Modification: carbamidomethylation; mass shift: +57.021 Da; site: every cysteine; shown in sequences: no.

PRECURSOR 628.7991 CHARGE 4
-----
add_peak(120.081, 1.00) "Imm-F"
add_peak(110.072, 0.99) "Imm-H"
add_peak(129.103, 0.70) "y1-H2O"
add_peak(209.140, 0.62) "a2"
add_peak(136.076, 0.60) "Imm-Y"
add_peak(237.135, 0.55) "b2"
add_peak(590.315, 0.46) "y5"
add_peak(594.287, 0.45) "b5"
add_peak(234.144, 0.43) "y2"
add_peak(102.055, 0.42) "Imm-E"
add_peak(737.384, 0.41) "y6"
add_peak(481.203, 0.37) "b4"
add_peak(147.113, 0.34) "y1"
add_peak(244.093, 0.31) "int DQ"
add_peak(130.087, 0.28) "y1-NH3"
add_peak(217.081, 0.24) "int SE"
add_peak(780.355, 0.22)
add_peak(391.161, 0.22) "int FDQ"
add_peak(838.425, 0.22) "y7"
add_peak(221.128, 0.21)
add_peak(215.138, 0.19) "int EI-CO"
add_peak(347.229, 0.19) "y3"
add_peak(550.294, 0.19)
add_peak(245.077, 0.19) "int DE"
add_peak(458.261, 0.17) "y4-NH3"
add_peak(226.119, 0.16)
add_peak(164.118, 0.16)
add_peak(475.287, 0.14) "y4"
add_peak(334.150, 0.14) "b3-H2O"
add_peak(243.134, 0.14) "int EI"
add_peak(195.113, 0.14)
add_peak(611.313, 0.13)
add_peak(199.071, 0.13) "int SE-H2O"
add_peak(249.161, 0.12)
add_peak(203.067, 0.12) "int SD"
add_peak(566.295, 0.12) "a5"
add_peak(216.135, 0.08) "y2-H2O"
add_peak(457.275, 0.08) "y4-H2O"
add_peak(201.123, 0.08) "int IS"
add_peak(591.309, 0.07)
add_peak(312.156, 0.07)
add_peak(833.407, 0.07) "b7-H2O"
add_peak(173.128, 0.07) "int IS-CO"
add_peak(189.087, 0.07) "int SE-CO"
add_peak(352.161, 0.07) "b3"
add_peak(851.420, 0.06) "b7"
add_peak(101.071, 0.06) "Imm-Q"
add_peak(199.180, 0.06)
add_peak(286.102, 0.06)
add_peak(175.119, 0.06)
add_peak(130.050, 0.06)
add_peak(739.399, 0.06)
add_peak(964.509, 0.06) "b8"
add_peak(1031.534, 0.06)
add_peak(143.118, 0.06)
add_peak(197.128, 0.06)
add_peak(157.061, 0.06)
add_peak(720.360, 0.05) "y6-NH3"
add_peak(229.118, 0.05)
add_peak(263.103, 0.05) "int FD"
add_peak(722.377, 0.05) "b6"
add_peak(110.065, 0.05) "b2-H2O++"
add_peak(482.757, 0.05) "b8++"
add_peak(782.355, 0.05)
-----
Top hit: HVDEIKELYSESDETFDQISK (0.99)
Mods: none
Precursor mass error: +0.8 ppm
Share of listed intensity explained: 84%
Bonds covered: 14 of 20
Protein: Multimerin-2 (MMRN2, Q9H8L6)
Protein positions: 408-428
Taxon: Homo sapiens
Neutral mass: 2511.167 Da

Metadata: Sample: Homo sapiens. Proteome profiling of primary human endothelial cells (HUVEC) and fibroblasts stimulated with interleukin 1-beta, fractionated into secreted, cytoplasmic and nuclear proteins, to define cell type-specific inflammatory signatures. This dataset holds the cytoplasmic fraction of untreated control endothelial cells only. Experimental condition: strain: HUVEC (primary human umbilical vein endothelial cells); material: endothelial cells; extract: cytoplasmic protein fraction; treatment: untreated control; method: Q Exactive, data-dependent acquisition, label-free. The protease here was trypsin. Fragmentation | HCD.